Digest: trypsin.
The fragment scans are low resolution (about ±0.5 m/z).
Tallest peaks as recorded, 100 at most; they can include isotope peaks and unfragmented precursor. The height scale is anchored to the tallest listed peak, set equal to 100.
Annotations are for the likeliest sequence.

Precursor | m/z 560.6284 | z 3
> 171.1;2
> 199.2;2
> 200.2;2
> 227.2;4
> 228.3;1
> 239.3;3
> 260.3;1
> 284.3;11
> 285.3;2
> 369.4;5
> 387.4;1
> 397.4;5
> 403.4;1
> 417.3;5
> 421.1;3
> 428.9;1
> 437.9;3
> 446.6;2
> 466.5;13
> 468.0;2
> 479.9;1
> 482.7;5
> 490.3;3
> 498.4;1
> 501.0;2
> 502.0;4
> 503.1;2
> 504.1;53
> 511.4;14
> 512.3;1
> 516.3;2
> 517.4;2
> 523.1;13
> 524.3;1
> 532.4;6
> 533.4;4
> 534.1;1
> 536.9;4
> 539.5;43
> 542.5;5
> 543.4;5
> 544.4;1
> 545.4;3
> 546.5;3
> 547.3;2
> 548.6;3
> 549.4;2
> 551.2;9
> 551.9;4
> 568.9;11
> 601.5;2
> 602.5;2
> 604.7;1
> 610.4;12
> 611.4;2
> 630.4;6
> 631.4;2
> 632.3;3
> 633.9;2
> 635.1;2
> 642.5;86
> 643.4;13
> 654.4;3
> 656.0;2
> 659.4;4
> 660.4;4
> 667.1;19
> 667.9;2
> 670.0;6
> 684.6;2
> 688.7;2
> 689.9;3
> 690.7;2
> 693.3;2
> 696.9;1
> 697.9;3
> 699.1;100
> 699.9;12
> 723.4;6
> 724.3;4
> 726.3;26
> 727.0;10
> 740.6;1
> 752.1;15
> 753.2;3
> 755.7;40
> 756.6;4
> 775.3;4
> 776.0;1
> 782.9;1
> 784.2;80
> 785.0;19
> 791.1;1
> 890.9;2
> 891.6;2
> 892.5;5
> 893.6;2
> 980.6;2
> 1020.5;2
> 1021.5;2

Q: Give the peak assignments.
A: 417.3 = y3; 532.4 = y4; 437.9 = y7++; 511.4 = y8++; 568.9 = y9++; 642.5 = y10++; 699.1 = y11++; 466.5 = y11+++; 755.7 = y12++; 504.1 = y12+++; 784.2 = y13++; 523.1 = y13+++; 171.1 = b2; 284.3 = b3; 397.4 = b4; 659.4 = b6; 632.3 = b11++

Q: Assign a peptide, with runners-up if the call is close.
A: LGLLM[Oxidation]DM[Oxidation]TLKDIER (confidence 0.99)

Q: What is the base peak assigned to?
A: The ion observed at m/z 699.1 is y11++. It represents the last 11 residues (LMDMTLKDIER), charge 2+.